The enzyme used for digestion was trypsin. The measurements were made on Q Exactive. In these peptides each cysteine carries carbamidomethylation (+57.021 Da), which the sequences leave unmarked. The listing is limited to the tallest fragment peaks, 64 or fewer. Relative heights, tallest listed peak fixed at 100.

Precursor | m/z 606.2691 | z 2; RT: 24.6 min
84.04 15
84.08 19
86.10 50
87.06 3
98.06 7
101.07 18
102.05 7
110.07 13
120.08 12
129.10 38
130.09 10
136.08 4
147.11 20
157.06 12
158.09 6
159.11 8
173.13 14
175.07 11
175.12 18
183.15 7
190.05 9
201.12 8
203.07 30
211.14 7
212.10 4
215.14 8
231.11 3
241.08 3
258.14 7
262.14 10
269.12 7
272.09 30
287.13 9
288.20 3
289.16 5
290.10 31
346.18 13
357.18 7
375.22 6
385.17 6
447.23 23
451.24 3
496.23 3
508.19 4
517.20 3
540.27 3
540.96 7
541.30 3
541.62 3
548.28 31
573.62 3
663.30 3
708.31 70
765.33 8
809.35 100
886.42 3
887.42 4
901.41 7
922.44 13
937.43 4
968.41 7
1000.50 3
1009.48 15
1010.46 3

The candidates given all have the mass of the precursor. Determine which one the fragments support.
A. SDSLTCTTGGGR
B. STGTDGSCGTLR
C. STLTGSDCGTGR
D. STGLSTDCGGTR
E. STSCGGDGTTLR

SDSLTCTTGGGR, choice A.

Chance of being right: 0.99
Peak identities:
86.10: Imm-L/I
158.09: y1-NH3
173.13: internal SL-CO
175.07: a2
175.12: y1
201.12: internal SL
203.07: b2
215.14: internal LT
272.09: b3-H2O
289.16: y3
290.10: b3
346.18: y4
385.17: b4-H2O
447.23: y5
496.23: y10-H2O(2+)
548.28: y6
708.31: y7
809.35: y8
922.44: y9
1009.48: y10